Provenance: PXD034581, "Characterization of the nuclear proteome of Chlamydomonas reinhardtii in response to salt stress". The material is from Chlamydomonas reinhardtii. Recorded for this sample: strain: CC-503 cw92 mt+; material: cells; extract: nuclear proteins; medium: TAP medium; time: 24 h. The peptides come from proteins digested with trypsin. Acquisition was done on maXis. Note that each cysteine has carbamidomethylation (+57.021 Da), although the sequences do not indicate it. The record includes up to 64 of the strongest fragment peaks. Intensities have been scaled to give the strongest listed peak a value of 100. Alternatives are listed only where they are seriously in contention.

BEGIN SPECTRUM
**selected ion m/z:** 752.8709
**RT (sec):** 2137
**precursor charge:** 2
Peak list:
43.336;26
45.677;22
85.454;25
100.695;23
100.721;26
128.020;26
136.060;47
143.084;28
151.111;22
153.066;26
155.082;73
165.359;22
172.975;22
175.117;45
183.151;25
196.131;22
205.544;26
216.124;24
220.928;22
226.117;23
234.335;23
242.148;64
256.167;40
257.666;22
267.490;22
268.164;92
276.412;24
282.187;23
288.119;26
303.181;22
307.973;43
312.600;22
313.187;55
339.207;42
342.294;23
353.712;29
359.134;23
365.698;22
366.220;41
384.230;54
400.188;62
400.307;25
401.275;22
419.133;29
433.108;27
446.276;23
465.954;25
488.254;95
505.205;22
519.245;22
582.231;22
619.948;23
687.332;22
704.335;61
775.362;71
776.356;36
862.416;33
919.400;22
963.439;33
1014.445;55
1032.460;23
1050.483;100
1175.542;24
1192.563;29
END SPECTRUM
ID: AGLAAASTSASEANQR
Estimated confidence: 99%
PTMs: none
Theoretical neutral mass: 1503.7277 Da
Precursor mass error: -0.3 ppm
Share of listed intensity explained: 40%
Source protein: Uncharacterized protein (CHLRE_06g259100v5, A0A2K3DMK6)
Protein positions: 674-689
Protein's organism: Chlamydomonas reinhardtii
Peak identities:
175.117: y1
303.181: y2
488.254: y4
704.335: y6
775.362: y7
862.416: y8
963.439: y9
1050.483: y10
1192.563: y12
242.148: b3
313.187: b4
384.230: b5
400.188: y3-NH3
1032.460: y10-H2O
1175.542: y12-NH3
366.220: b5-H2O
256.167: int(LAA)
288.119: int(ASE)